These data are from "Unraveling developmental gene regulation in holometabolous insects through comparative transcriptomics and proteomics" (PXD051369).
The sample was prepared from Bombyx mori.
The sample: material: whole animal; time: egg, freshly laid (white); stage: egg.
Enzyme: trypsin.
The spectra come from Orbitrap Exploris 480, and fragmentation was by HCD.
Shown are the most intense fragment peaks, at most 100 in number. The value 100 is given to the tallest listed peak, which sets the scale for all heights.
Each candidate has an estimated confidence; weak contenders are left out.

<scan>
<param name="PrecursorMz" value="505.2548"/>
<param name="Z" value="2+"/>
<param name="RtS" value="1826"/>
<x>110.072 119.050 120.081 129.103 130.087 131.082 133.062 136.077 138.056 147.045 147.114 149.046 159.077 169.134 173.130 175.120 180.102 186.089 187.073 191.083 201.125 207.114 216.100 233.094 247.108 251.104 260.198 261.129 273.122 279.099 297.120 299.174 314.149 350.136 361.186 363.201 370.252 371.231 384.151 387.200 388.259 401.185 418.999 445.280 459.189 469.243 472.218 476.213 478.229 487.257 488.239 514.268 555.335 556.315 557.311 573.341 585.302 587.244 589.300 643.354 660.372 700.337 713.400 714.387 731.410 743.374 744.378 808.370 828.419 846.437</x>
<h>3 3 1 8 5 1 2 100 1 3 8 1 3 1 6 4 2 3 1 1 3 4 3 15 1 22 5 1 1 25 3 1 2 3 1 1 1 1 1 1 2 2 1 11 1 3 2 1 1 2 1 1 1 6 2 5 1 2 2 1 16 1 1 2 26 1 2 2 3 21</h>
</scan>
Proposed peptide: YDASQGQLK - 99%
Modifications: none
Chemical formula: C43H68N12O16
Monoisotopic mass: 1008.4876 Da
Residues whose order the peaks leave open: none
Fragment assignments:
- y1-H2O, 129.103
- y1-NH3, 130.087
- internal AS-CO, 131.082
- immonium Y, 136.077
- y1, 147.114
- internal AS, 159.077
- internal QG, 186.089
- internal DA, 187.073
- internal SQ, 216.100
- a2, 251.104
- y2, 260.198
- internal SQG, 273.122
- b2, 279.099
- internal GQL, 299.174
- internal QGQ, 314.149
- b3, 350.136
- y3-NH3, 371.231
- y3, 388.259
- y4, 445.280
- y5-NH3, 556.315
- y5, 573.341
- y6, 660.372
- y7-H2O, 713.400
- y7-NH3, 714.387
- y7, 731.410
- y8-H2O, 828.419
- y8, 846.437